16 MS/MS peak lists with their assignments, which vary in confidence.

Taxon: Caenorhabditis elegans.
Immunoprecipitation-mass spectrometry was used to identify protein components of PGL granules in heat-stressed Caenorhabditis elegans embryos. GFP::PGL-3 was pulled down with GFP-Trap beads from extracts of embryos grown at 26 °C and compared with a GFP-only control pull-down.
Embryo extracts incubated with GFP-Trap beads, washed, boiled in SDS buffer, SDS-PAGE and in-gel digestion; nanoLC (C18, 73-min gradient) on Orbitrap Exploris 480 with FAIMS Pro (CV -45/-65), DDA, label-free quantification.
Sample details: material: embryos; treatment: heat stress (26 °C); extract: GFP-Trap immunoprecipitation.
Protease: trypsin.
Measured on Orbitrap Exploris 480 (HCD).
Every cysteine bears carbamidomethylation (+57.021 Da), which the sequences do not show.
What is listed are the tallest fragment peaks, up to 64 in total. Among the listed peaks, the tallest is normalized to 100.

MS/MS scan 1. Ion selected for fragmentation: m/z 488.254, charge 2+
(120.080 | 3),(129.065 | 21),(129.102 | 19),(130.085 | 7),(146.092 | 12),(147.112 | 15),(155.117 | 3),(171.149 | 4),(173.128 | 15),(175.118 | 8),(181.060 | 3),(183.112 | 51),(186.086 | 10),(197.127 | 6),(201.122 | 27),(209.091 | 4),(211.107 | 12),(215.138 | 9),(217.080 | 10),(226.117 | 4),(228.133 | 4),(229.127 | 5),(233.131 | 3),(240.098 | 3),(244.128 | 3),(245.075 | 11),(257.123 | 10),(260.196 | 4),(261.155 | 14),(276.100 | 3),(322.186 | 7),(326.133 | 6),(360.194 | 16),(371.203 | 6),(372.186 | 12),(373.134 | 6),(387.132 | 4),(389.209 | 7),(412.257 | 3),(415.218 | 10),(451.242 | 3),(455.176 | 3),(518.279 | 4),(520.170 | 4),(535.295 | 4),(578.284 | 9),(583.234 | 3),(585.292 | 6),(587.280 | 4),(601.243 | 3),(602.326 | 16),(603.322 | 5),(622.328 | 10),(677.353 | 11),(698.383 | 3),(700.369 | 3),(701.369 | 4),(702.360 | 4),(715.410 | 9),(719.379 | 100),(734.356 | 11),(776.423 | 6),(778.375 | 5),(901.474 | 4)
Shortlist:
  AGQPSNVFR (99%)
Explained peaks:
120.080,imm(F)
129.065,b2+
175.118,y1+
229.127,a3+
240.098,b3-NH3+
257.123,b3+
322.186,y2+
360.194,y6++
415.218,y7-H2O++
535.295,y4+
622.328,y5+
701.369,y6-H2O+
702.360,y6-NH3+
719.379,y6+

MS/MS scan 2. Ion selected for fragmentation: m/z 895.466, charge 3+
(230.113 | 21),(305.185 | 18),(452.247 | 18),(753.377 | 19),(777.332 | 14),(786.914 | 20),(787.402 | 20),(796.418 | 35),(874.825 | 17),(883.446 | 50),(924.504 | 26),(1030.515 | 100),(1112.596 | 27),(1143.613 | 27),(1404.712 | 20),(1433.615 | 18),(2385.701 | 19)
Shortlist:
  TQDQKPIISTPASSSIFSSGSLFGTK (90%)
Explained peaks:
230.113,b2+
305.185,y3+
452.247,y4+
786.914,y16++
796.418,y8+
883.446,y9+
924.504,b8+
1030.515,y10+
1112.596,b10+
1143.613,y11+
1404.712,y14+

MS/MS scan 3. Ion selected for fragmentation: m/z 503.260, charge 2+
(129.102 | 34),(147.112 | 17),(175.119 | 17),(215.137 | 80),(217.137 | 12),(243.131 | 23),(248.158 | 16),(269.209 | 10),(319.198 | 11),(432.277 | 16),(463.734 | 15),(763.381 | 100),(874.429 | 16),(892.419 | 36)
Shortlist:
  LESEDLATK (99%)
Explained peaks:
129.102,y1-H2O+
147.112,y1+
215.137,a2+
243.131,b2+
248.158,y2+
319.198,y3+
432.277,y4+
763.381,y7+
892.419,y8+

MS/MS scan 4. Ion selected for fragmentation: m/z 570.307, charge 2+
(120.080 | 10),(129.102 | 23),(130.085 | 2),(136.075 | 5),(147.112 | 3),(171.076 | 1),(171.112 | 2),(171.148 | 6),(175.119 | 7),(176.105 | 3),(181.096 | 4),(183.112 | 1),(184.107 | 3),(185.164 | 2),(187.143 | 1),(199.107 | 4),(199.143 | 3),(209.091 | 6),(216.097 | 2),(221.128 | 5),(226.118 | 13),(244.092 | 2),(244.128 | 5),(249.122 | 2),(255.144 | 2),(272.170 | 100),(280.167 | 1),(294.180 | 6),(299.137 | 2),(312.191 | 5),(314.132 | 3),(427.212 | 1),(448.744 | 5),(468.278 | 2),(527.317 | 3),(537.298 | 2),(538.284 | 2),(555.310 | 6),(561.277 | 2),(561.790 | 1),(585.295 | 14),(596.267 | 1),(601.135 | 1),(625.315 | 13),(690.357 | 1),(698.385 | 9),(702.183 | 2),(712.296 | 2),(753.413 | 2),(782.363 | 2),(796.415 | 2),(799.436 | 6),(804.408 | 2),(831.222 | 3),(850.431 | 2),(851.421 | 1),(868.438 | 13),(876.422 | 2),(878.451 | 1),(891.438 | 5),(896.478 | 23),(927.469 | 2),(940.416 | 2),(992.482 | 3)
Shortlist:
  DKPTLPTDPR (98%)
Explained peaks:
171.112,internal-PT-CO
175.119,y1+
181.096,internal-PT-H2O
199.107,internal-PT
226.118,b2-H2O+
244.128,b2+
255.144,y2-NH3+
272.170,y2+
294.180,internal-PTL-H2O
312.191,internal-PTL
314.132,internal-PTD
448.744,y8++
527.317,a5+
537.298,b5-H2O+
538.284,b5-NH3+
555.310,b5+
561.790,prec-NH3++
585.295,y5+
625.315,internal-PTLPTD
698.385,y6+
753.413,b7+
799.436,y7+
850.431,b8-H2O+
851.421,b8-NH3+
868.438,b8+
896.478,y8+

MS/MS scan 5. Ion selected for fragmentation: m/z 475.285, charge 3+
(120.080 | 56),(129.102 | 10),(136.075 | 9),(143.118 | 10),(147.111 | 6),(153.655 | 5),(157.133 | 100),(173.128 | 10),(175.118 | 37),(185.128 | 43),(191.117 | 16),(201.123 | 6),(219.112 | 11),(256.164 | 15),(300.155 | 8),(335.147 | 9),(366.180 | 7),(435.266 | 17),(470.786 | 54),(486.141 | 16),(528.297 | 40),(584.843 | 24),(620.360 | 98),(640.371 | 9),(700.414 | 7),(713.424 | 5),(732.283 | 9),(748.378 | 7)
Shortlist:
  AIAIDAPLSAGIRR (90%)
Explained peaks:
157.133,a2+
173.128,internal-LS-CO
175.118,y1+
185.128,b2+
201.123,internal-LS
256.164,b3+
300.155,internal-AID
435.266,y8++
470.786,y9++
528.297,y10++
584.843,y11++
620.360,y12++

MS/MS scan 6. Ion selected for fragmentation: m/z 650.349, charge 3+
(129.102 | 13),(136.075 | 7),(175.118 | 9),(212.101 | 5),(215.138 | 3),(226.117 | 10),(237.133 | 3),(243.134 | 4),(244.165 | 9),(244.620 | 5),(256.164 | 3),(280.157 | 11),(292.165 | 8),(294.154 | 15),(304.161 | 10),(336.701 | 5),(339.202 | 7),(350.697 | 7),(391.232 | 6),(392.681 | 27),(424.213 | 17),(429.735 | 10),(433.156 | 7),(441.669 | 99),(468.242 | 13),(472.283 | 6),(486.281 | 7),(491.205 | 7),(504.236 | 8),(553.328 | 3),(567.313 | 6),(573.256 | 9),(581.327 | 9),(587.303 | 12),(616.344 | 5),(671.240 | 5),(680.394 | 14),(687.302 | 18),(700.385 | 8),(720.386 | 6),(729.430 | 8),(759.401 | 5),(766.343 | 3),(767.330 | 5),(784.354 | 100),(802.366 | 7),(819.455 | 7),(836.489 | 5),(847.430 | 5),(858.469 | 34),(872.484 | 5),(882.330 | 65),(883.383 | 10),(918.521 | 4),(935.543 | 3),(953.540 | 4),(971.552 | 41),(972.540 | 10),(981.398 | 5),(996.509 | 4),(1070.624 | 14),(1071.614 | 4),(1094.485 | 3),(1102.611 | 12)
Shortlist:
  HVHNVIM[Oxidation]PSVVTFDLPK (90%)
Explained peaks:
129.102,y1-H2O+
237.133,b2+
244.165,y2+
244.620,b4++
294.154,b5++
350.697,b6++
424.213,b7++
587.303,b5+
700.385,b6+
720.386,y6+
819.455,y7+
847.430,b7+
918.521,y8+
1102.611,y10+

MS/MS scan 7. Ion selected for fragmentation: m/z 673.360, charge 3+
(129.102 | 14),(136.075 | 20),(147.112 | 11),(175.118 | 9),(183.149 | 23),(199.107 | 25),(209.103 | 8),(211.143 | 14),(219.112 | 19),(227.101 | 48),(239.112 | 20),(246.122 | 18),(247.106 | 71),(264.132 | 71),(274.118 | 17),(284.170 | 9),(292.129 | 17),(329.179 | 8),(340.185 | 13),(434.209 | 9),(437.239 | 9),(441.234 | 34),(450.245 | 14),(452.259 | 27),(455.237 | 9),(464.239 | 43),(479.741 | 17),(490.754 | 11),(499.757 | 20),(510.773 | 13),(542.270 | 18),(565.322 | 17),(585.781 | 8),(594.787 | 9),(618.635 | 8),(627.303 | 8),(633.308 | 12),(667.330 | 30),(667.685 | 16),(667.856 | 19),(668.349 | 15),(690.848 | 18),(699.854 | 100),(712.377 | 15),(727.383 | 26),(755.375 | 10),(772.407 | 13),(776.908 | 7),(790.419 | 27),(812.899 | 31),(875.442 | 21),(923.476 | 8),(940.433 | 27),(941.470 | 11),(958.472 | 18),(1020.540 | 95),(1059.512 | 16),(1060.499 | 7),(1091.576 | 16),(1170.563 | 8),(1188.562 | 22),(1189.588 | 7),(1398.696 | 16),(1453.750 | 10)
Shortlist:
  HTQVVPGAHAPGQITSYVR (90%)
Explained peaks:
136.075,imm(Y)
175.118,y1+
239.112,b2+
329.179,internal-TQV
434.209,internal-PGAHA
455.237,b9-H2O++
464.239,b9++
490.754,b10-H2O++
499.757,b10++
510.773,y9++
667.685,prec-NH3+++
727.383,y14++
772.407,b8-H2O+
776.908,y15++
790.419,b8+
923.476,y8+
1020.540,y9+
1091.576,y10+
1453.750,y14+

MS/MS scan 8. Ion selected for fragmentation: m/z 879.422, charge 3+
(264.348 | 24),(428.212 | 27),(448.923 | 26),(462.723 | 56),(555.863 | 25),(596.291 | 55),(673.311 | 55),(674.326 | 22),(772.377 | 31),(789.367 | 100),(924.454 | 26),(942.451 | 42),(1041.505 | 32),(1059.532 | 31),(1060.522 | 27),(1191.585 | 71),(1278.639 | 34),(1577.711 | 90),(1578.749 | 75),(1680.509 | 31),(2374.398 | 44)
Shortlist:
  DDKGTGVVTSVPSDSPDDFAALSDLK (60%)
  none of these (40%)
Explained peaks:
428.212,b9-H2O++
596.291,y11++
673.311,b7+
772.377,b8+
789.367,y15++
942.451,b10-H2O+
1041.505,b11-H2O+
1059.532,b11+
1060.522,y21++
1191.585,y11+
1278.639,y12+
1577.711,y15+

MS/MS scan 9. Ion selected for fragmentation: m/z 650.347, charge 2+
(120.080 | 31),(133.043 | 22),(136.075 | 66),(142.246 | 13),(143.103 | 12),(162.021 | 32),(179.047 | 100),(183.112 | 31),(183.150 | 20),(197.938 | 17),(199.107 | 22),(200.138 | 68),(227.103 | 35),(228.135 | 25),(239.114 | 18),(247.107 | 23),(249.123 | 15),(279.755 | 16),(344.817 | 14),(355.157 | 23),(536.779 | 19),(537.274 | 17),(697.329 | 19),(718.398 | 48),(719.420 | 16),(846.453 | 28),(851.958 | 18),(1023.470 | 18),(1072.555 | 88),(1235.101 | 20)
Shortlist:
  QVPEQPWFLR (90%)
Explained peaks:
120.080,imm(F)
200.138,a2+
228.135,b2+
355.157,internal-PEQ
536.779,y8++
718.398,y5+
846.453,y6+
1072.555,y8+

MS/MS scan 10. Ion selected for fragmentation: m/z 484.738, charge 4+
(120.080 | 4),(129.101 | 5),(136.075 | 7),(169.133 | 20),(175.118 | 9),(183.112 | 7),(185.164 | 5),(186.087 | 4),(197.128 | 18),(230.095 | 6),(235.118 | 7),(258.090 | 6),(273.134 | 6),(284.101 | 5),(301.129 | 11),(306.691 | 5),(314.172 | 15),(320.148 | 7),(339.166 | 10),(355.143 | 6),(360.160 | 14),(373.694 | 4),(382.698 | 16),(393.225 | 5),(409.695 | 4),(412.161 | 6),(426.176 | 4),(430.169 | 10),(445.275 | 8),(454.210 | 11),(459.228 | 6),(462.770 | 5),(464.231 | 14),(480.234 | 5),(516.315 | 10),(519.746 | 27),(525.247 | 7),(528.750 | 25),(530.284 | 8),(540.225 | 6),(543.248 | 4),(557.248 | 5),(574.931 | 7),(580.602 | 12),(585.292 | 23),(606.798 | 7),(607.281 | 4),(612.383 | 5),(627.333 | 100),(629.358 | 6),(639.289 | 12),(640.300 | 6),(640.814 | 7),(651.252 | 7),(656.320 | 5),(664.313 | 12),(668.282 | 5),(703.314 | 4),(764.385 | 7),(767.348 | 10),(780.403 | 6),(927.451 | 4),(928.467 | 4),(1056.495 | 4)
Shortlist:
  VPPCANQLEYHPHFAR (98%)
Explained peaks:
120.080,imm(F)
136.075,imm(Y)
169.133,a2+
175.118,y1+
186.087,internal-AN
197.128,b2+
230.095,internal-PC-CO
235.118,internal-HP
258.090,internal-PC
273.134,internal-YH-CO
301.129,internal-YH
314.172,y5++
355.143,internal-PPC
382.698,y6++
393.225,y3+
412.161,internal-EYH-H2O
426.176,internal-PPCA
430.169,internal-EYH
454.210,b4+
464.231,y7++
480.234,prec-H2O++++
519.746,y8-H2O++
525.247,b5+
528.750,y8++
530.284,y4+
540.225,internal-PPCAN
580.602,y14+++
585.292,y9++
627.333,y5+
639.289,b6+
640.814,y10-NH3++
668.282,internal-PPCANQ
764.385,y6+
767.348,b7+
927.451,y7+
1056.495,y8+

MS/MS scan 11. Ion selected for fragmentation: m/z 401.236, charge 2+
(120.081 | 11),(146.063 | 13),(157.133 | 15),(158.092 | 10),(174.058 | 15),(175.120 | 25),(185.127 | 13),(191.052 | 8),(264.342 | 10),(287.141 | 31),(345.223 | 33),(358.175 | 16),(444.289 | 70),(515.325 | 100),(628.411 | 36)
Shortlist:
  [Acetyl]-MIAVGLR (99%)
Explained peaks:
146.063,a1+
157.133,internal-IA-CO
158.092,y1-NH3+
174.058,b1+
175.120,y1+
185.127,internal-IA
287.141,b2+
345.223,y3+
358.175,b3+
444.289,y4+
515.325,y5+
628.411,y6+

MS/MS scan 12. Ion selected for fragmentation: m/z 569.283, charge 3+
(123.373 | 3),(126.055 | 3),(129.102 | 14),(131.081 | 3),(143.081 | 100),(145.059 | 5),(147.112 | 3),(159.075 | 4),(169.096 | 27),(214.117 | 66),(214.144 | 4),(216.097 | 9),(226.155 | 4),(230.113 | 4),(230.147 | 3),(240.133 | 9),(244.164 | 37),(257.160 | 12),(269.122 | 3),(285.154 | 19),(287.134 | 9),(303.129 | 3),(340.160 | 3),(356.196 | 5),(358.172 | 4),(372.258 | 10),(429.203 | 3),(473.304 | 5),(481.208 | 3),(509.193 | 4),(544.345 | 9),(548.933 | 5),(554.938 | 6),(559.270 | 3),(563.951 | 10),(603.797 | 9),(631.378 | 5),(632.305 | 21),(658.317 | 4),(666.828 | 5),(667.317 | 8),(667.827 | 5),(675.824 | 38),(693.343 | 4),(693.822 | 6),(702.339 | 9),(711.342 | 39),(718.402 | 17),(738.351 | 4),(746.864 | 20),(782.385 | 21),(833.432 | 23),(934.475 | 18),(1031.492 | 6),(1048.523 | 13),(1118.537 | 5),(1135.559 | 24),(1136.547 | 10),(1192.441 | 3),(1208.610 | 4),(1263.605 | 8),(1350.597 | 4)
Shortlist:
  AAAAASGASNTDSSATKPK (99%)
Explained peaks:
129.102,y1-H2O+
131.081,internal-AS-CO
143.081,b2+
145.059,internal-SG
147.112,y1+
159.075,internal-AS
214.117,b3+
216.097,internal-NT
226.155,y2-H2O+
230.113,internal-AAS
230.147,internal-TK
244.164,y2+
257.160,a4+
285.154,b4+
287.134,internal-AASG
303.129,internal-SNT
356.196,b5+
372.258,y3+
473.304,y4+
544.345,y5+
559.270,y11-H2O++
603.797,y12++
631.378,y6+
632.305,y13++
658.317,b9+
666.828,y14-H2O++
667.317,y14-NH3++
675.824,y14++
702.339,y15-H2O++
711.342,y15++
718.402,y7+
738.351,y16-NH3++
746.864,y16++
782.385,y17++
833.432,y8+
934.475,y9+
1031.492,y10-NH3+
1048.523,y10+
1118.537,y11-NH3+
1135.559,y11+
1263.605,y13+

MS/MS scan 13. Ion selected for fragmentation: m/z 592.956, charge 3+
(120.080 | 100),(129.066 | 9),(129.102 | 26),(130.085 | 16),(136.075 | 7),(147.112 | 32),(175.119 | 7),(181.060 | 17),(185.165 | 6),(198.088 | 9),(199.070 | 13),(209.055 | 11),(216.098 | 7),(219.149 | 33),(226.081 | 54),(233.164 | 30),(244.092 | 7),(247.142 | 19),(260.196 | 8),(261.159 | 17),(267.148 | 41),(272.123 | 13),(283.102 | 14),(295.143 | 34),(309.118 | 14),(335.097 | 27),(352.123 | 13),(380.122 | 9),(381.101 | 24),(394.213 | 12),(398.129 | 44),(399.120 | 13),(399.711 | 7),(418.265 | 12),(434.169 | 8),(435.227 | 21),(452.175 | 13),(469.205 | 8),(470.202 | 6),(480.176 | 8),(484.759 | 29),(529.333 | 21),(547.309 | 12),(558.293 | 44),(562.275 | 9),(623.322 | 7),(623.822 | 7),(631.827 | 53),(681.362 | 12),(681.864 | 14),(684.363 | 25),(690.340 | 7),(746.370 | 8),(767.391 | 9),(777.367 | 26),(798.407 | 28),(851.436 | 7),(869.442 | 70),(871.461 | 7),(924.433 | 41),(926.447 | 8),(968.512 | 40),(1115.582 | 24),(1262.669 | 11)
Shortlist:
  ENGDVFFVANHEGTIK (99%)
Explained peaks:
120.080,imm(F)
129.102,y1-H2O+
130.085,y1-NH3+
147.112,y1+
216.098,a2+
219.149,internal-VF-CO
226.081,b2-H2O+
244.092,b2+
247.142,internal-VF
260.196,y2+
267.148,internal-FF-CO
272.123,internal-GDV
283.102,b3-H2O+
295.143,internal-FF
394.213,internal-VFF
398.129,b4-H2O+
399.711,y7++
418.265,y4+
435.227,y8++
484.759,y9++
547.309,y5+
558.293,y10++
623.322,y11-NH3++
623.822,y11-NH3++ 13C
631.827,y11++
681.362,y12++
681.864,y12++ 13C
684.363,y6+
767.391,y14++
798.407,y7+
851.436,y8-H2O+
869.442,y8+
968.512,y9+
1115.582,y10+

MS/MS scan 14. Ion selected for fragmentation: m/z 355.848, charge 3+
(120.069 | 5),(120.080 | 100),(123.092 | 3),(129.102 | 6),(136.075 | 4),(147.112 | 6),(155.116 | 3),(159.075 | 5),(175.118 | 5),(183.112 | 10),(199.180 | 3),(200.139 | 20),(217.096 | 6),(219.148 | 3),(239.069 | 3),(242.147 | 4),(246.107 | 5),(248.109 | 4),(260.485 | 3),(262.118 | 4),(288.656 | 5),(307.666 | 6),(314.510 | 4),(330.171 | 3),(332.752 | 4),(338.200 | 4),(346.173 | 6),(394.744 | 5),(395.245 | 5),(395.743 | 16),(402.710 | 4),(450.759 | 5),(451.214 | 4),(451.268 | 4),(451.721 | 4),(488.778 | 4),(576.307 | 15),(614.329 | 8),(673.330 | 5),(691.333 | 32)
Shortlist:
  FNIDGDRTK (95%)
Explained peaks:
120.080,imm(F)
129.102,y1-H2O+
147.112,y1+
262.118,b2+
288.656,y5++
346.173,y6++
402.710,y7++
451.214,b8-H2O++
576.307,y5+
673.330,y6-H2O+
691.333,y6+

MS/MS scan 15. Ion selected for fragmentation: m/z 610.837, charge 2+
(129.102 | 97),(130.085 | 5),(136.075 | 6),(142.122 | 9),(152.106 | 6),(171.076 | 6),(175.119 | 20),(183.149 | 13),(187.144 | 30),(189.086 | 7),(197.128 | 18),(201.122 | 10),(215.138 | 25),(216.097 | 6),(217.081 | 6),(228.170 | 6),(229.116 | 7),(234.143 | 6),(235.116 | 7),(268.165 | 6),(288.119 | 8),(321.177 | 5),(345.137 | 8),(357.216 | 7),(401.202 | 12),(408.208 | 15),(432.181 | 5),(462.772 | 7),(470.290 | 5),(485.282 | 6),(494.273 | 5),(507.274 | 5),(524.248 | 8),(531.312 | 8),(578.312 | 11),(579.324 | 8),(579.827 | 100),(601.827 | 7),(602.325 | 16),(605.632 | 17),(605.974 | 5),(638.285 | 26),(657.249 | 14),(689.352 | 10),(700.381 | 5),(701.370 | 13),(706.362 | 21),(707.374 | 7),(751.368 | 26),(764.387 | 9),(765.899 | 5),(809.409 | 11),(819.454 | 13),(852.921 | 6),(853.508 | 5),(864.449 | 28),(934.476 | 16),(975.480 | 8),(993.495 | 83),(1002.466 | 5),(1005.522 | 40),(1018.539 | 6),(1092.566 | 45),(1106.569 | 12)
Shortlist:
  KVELINYGER (99%)
Explained peaks:
136.075,imm(Y)
175.119,y1+
228.170,b2+
357.216,b3+
470.290,b4+
524.248,y4+
601.827,prec-H2O++
602.325,prec-NH3++
638.285,y5+
751.368,y6+
864.449,y7+
975.480,y8-H2O+
993.495,y8+
1092.566,y9+
Looks chimeric with: LTADIQAVSSSK (2+, m/z 610.33): b2+ 215.138, y2+ 234.143, y3+ 321.177, b4+ 401.202, y4+ 408.208, y5+ 507.274, y6+ 578.312, y8+ 819.454, y9+ 934.476, y10+ 1005.522, y11+ 1106.569

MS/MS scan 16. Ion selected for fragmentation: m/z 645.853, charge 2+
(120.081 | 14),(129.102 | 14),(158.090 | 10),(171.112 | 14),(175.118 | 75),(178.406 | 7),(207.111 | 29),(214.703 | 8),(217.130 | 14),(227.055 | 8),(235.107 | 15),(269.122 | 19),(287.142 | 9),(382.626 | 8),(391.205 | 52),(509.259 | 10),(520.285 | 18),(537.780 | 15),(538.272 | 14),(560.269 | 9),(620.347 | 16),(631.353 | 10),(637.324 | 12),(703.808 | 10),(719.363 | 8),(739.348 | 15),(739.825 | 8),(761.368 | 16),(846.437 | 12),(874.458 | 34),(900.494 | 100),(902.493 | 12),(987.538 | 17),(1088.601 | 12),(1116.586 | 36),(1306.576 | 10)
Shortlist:
  SFRPAAMIIER (99%)
Explained peaks:
120.081,imm(F)
158.090,y1-NH3+
175.118,y1+
207.111,a2+
235.107,b2+
391.205,b3+
520.285,y9-NH3++
761.368,b7+
874.458,b8+
900.494,y8+
987.538,b9+
1116.586,b10+